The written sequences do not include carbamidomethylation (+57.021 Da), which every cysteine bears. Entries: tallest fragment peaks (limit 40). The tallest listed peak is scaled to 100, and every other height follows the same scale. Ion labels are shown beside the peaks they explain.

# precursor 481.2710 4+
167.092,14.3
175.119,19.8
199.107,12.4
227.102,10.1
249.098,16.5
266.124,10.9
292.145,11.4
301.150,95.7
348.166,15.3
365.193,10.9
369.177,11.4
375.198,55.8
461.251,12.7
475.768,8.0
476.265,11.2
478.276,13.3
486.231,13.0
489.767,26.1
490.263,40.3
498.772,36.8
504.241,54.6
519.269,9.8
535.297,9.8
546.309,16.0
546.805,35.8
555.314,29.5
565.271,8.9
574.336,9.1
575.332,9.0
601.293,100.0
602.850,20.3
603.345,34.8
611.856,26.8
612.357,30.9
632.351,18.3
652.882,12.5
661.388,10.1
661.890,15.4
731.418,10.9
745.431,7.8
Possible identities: no reliable match

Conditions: Organism: Arabidopsis thaliana. The digesting enzyme was trypsin.